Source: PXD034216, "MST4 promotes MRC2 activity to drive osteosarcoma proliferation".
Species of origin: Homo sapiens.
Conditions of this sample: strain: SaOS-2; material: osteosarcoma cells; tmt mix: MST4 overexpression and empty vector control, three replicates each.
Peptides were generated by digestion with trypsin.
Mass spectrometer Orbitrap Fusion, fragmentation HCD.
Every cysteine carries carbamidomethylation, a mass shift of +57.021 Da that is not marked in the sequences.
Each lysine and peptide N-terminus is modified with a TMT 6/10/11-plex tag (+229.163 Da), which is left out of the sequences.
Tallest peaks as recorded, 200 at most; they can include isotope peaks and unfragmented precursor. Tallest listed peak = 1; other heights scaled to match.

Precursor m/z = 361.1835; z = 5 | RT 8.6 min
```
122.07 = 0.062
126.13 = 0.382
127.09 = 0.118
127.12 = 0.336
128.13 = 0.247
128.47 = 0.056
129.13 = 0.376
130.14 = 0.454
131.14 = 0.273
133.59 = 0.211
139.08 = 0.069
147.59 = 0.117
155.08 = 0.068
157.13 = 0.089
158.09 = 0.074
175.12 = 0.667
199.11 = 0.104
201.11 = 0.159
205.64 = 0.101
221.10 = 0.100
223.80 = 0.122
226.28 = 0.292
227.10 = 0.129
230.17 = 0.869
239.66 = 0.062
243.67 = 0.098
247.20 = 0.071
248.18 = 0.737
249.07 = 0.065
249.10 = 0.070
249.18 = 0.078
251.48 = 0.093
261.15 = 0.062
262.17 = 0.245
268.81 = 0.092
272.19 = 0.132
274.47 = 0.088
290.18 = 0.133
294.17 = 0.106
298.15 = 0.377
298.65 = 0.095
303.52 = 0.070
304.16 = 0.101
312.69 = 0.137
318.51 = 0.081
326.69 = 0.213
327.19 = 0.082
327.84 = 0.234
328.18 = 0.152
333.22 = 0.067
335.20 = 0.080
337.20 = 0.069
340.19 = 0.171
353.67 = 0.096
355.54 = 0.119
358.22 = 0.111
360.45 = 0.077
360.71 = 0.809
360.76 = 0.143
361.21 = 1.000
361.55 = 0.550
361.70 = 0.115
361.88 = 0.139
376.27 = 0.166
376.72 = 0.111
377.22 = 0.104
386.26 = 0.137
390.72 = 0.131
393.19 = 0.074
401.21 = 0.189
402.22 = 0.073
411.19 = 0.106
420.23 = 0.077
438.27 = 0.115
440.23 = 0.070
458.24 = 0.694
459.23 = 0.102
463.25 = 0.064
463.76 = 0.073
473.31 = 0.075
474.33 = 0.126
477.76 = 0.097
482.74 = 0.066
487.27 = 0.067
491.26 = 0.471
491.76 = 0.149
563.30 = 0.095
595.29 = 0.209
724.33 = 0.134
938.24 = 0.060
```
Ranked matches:
1. RHEQSGGPEHGPER (very high, 99%)
Modified residues: only the fixed ones | Formula: C71[13C]4H117N26[15N]O25 | Calculated monoisotopic mass: 1800.8818 Da | Matched intensity: 50% | Bonds covered: 11 of 13 | Protein's organism: Homo sapiens | Precursor neutral mass: 1800.881 Da
Peak assignments:
126.13,reporter
127.09,int GP-CO
127.12,reporter
128.13,reporter
129.13,reporter
130.14,reporter
131.14,reporter
155.08,int GP
158.09,y1-NH3
175.12,y1
199.11,int PE-CO
201.11,y3++
227.10,int PE
230.17,intact tag
262.17,b2++
274.47,y7+++
298.15,y5++
298.65,y5++ isotope
304.16,y2
326.69,b3++
327.19,b3++ isotope
327.84,b7+++
328.18,b7+++ isotope
353.67,y6-H2O++
386.26,b1
390.72,b4++
401.21,y3
411.19,y7++
440.23,y4-H2O
458.24,y4
482.74,b7-NH3++
491.26,b7++
491.76,b7++ isotope
595.29,y5
724.33,y6